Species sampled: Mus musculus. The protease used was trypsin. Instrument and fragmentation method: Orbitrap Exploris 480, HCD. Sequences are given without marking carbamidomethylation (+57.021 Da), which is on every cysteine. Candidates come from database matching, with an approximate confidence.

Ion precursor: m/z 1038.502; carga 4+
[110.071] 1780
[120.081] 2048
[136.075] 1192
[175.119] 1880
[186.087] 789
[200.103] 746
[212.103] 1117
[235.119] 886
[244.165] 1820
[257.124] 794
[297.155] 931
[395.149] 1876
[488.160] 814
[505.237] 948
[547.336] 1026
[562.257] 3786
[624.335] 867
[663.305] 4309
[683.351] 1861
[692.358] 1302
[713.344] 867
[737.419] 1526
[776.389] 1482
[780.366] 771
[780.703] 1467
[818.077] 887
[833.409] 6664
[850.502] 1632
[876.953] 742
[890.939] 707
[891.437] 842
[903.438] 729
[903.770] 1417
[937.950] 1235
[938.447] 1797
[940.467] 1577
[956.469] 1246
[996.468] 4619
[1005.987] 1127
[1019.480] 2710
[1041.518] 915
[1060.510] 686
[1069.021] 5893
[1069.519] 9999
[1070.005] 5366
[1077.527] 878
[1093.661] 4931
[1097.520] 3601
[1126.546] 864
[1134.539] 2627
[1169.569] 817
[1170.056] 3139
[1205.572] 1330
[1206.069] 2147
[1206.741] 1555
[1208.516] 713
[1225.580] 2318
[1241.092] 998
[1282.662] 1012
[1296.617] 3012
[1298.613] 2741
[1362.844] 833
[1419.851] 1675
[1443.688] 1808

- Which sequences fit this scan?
  CPHPLTFDVNNTLHLDYVMAAANLFAQTYGLTGSQDR
Conf.: secure
Lower-ranked matches: -

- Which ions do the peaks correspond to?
  175.119 is y1 | 505.237 is y4 | 562.257 is y5 | 663.305 is y6 | 776.389 is y7 | 833.409 is y8 | 996.468 is y9 | 1097.520 is y10 | 1225.580 is y11 | 1296.617 is y12 | 1443.688 is y13 | 395.149 is b3 | 937.950 is b16++ | 1019.480 is b17++ | 1069.021 is b18++ | 1134.539 is b19++ | 1170.056 is b20++ | 780.366 is b20+++ | 1205.572 is b21++ | 1241.092 is b22++ | 903.438 is b24+++ | 713.344 is y13-H2O++ | 1060.510 is b18-NH3++ | 186.087 is internal-AN | 200.103 is internal-AQ | 235.119 is internal-PH | 257.124 is internal-AAN | 110.071 is imm. H | 120.081 is imm. F | 136.075 is imm. Y | 780.703 is b20+++ 13C | 903.770 is b24+++ 13C | 938.447 is b16++ 13C | 1069.519 is b18++ 13C | 1206.069 is b21++ 13C

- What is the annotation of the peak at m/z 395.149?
  The peak at m/z 395.149 belongs to b3, i.e. the first 3 residues (CPH), charge 1+.

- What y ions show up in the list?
  y1, y4, y5, y6, y7, y8, y9, y10, y11, y12 and y13.

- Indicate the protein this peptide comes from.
  Ubiquitin-like modifier-activating enzyme 1 (Uba1, Q02053), residues 748 to 784.